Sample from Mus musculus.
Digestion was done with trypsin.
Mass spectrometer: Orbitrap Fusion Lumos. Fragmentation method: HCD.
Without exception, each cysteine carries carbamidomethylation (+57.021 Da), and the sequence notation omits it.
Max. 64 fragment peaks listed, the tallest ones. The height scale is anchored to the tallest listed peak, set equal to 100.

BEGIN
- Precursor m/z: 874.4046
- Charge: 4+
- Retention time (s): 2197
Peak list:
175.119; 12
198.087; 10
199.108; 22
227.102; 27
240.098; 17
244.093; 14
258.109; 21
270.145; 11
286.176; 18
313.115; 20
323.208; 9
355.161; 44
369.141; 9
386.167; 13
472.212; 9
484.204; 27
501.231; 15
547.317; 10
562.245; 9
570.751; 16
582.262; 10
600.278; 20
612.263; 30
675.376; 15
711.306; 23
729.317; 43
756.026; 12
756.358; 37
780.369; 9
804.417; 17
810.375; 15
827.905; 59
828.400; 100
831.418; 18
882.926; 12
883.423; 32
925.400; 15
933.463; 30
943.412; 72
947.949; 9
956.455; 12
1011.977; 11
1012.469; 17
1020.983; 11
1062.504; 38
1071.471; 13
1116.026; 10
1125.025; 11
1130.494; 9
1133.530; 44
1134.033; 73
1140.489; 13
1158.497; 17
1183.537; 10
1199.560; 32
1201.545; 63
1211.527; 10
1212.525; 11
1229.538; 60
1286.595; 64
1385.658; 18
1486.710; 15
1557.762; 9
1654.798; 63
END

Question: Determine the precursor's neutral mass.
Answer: 3493.589 Da, obtained as 4 × (m/z − 1.00728).

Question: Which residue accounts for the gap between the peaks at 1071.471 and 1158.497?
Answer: The step is 87.026; serine (S) has residue mass 87.032 and matches it.

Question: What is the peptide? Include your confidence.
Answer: EQRGEEVDQSAPEQEQPATVSHEEEQASTIR
ID confidence: 99%

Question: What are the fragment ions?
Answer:
175.12	y(1)
547.32	y(5)
675.38	y(6)
804.42	y(7)
933.46	y(8)
1062.50	y(9)
1199.56	y(10)
1286.60	y(11)
1385.66	y(12)
1486.71	y(13)
1557.76	y(14)
1654.80	y(15)
827.91	y(15)^2
956.46	y(17)^2
1133.53	y(20)^2
756.03	y(20)^3
258.11	b(2)
600.28	b(5)
729.32	b(6)
943.41	b(8)
472.21	b(8)^2
1071.47	b(9)
1158.50	b(10)
1229.54	b(11)
882.93	y(16)-H2O^2
883.42	y(16)-NH3^2
947.95	y(17)-NH3^2
1011.98	y(18)-NH3^2
1125.03	y(20)-NH3^2
240.10	b(2)-H2O
582.26	b(5)-H2O
711.31	b(6)-H2O
810.38	b(7)-H2O
925.40	b(8)-H2O
1140.49	b(10)-H2O
570.75	b(10)-H2O^2
1211.53	b(11)-H2O
1212.53	b(11)-NH3
1201.55	a(11)
199.11	internal PE-CO
227.10	internal PE
244.09	internal DQ
270.15	internal PAT
355.16	internal PEQ
386.17	internal QEQ
484.20	internal PEQE
612.26	internal PEQEQ
828.40	y(15)^2 M+1
1134.03	y(20)^2 M+1

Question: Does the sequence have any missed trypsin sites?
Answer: Missed cleavages: 1; C-terminal to R3.